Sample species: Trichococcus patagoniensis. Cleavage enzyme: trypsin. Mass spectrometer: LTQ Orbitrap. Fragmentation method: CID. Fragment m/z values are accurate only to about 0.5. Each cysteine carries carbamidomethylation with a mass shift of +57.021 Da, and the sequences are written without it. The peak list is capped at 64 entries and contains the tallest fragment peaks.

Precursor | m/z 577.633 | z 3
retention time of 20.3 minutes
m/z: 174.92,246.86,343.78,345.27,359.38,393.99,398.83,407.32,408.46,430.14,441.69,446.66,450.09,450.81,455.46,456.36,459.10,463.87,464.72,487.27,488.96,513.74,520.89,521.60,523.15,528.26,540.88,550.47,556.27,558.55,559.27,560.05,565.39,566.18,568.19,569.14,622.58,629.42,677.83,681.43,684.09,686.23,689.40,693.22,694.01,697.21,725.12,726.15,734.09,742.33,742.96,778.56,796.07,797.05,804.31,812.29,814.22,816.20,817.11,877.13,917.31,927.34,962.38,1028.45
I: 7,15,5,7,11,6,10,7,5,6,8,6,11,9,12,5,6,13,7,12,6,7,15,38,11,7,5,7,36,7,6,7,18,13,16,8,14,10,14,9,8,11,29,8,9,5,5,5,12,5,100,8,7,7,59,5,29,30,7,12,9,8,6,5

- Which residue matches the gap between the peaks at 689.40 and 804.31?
  The match is aspartate (D): gap 114.91, residue mass 115.03.

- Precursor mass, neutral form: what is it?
  Using (m/z − 1.00728) × 3, the mass is 1729.877 Da.

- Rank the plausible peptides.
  {"VM[+15.9949]VKPDQLDDSQAIR": "high, 99%"}

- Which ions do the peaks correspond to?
  m/z 174.92: y1
m/z 359.38: y3
m/z 487.27: y4
m/z 689.40: y6
m/z 345.27: y6++
m/z 804.31: y7
m/z 917.31: y8
m/z 459.10: y8++
m/z 523.15: y9++
m/z 629.42: y11++
m/z 693.22: y12++
m/z 742.96: y13++
m/z 816.20: y14++
m/z 246.86: b2
m/z 686.23: b6
m/z 343.78: b6++
m/z 814.22: b7
m/z 927.34: b8
m/z 521.60: b9++
m/z 622.58: b11++
m/z 556.27: y5-H2O
m/z 1028.45: y9-NH3
m/z 398.83: b7-H2O++
m/z 455.46: b8-H2O++
m/z 677.83: b12-H2O++

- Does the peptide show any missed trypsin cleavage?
  Zero.